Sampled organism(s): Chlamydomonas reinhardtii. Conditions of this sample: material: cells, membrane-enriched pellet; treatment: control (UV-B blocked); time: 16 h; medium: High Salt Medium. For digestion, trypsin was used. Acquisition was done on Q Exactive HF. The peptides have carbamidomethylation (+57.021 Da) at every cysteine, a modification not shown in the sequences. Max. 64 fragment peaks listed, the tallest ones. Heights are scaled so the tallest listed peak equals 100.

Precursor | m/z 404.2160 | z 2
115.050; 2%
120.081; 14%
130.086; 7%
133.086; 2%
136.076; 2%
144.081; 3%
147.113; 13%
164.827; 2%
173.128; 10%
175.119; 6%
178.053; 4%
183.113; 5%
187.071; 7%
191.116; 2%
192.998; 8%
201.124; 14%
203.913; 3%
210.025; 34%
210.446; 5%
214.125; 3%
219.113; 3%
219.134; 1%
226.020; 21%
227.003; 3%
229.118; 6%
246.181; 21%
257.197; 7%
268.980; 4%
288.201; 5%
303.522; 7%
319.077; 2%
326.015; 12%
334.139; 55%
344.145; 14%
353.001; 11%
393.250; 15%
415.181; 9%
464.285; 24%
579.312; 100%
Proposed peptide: [Formyl]-SIDAFVK, good
Formula: C37H58N8O12
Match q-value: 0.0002
Species: Chlamydomonas reinhardtii
Measured neutral mass: 806.417 Da
Assigned peaks:
| m/z | ion |
|---|---|
| 579.31 | y5 |
| 334.14 | internal-DAF |
| 464.29 | y4 |
| 246.18 | y2 |
| 393.25 | y3 |
| 120.08 | F immonium |
| 201.12 | a2 |
| 344.15 | b3 |
| 147.11 | y1 |
| 415.18 | b4 |
| 130.09 | y1-NH3 |
| 187.07 | internal-DA |
| 229.12 | b2 |
| 219.11 | internal-AF |
| 191.12 | internal-AF-CO |